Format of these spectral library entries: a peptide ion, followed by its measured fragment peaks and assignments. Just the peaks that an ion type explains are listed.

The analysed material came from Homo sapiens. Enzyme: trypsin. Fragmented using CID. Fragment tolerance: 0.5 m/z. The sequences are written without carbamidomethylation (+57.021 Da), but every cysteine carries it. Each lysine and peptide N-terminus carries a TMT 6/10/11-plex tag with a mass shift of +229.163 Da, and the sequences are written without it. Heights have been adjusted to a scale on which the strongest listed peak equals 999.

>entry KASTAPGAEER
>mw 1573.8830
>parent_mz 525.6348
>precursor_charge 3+
m/z (Th) | rel. int. | label
175.16 | 95 | y1
294.29 | 50 | b1²⁺
304.22 | 427 | y2
373.30 | 78 | b3²⁺
423.68 | 154 | b4²⁺
459.45 | 323 | y9²⁺ or b5²⁺
504.18 | 64 | y4
508.12 | 82 | b6²⁺
519.65 | 169 | precursor-H2O³⁺
536.46 | 157 | b7²⁺
561.40 | 62 | y5
571.98 | 329 | b8²⁺
636.53 | 999 | b9²⁺
658.35 | 156 | y6
701.05 | 351 | b10²⁺
917.58 | 145 | b5
918.56 | 78 | b5 13C
ID confidence: 0.99